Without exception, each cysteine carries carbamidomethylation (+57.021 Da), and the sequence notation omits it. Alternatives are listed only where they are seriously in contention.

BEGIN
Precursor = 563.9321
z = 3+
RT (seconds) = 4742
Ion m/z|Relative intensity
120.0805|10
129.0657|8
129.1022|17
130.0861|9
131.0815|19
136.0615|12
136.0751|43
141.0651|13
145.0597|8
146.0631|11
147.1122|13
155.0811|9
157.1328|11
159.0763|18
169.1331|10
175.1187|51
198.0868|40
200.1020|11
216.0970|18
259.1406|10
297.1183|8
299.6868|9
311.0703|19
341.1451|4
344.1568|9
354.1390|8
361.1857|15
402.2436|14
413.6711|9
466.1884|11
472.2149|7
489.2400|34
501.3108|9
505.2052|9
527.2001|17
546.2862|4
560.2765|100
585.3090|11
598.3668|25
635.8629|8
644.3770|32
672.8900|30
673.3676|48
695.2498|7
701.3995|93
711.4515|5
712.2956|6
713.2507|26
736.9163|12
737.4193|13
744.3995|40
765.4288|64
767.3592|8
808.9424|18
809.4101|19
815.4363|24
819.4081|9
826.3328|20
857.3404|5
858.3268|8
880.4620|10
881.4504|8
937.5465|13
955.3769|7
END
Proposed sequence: EANGPADGYAAIAQADR 99%
Modifications: none
Elemental formula: C70H108N22O27
Precursor error: -0.6 ppm
Share of listed intensity explained: 35%
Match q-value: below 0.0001
Measured neutral mass: 1688.774 Da
Order taken from the database: E1-G8, A15-D16
Identified fragments: immonium Y at 136.08 | y1 at 175.12 | b3-H2O at 297.12 | int(GPAD) at 341.15 | y3-NH3 at 344.16 | b4-H2O at 354.14 | y3 at 361.19 | y4-NH3 at 472.21 | y4 at 489.24 | y5 at 560.28 | y6 at 673.37 | b8-NH3 at 695.25 | b8 at 712.30 | y7 at 744.40 | y8 at 815.44 | b9-H2O at 857.34 | b9-NH3 at 858.33
Probable co-eluting peptide: ASGAGGPPRPEIPVGAVR (3+, m/z 563.31): b2 at 159.08 | b3 at 216.10 | y4 at 402.24 | y5 at 501.31 | y6 at 598.37 | y7 at 711.45 | y9 at 937.55

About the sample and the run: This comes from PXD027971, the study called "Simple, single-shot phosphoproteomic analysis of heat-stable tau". The study's record names Macaca mulatta and Rattus norvegicus. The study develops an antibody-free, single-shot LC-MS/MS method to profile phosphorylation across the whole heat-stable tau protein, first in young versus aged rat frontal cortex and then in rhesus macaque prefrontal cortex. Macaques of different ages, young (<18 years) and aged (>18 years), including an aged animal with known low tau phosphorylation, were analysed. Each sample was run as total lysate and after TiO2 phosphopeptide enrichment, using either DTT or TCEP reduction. Experimental condition: material: dorsolateral prefrontal cortex; time: 7 years of age; age group: young; extract: heat-stable fraction, total lysate (unenriched). Proteins were proteolysed with trypsin. Spectra were acquired on Q Exactive.